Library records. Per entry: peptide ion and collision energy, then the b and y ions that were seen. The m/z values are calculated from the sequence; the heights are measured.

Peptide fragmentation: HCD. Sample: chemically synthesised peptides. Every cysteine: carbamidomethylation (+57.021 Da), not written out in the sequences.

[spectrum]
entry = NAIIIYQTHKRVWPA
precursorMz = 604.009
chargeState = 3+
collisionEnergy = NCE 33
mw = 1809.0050
      mass     height        Ion
   756.428        100      y12++
   186.087         79         b2
   699.886         69      y11++
   299.171         68         b3
   187.108         57         y2
   643.344         52      y10++
   812.970         40      y13++
   628.357         14         y5
   994.558         14         y8
   373.187         13         y3
   893.510         12         y7
  1285.680         11        y10
  1122.617         10         y9
   561.812          7       y9++
   497.783          5       y8++
   412.255          5         b4
   848.488          4      y14++
  1398.764          3        y11
   447.259          3       y7++
   472.255          1         y4

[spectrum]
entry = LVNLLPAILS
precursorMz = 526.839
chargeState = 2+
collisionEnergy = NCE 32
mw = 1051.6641
      mass     height        Ion
   327.203        100         b3
   440.287         98         b4
   553.371         86         b5
   721.461         84         b7
   219.134         80         y2
   500.308         54         y5
   213.160         36         b2
   106.050         34         y1

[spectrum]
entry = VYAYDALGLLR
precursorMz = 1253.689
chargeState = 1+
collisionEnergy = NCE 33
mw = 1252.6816
      mass     height        Ion
   642.430        100         y6
   175.119         32         y1
   334.176         11         b3
   263.139          9         b2
   683.304          7         b6
   612.266          6         b5
   458.309          6         y4
   853.409          5         b8
   288.203          5         y2
   571.393          4         y5
   757.457          4         y7
   401.287          3         y3
   796.388          3         b7
   966.493          2         b9
   991.557          2         y9
   920.520          2         y8
   497.239          1         b4
  1154.620          1        y10
  1079.577          1        b10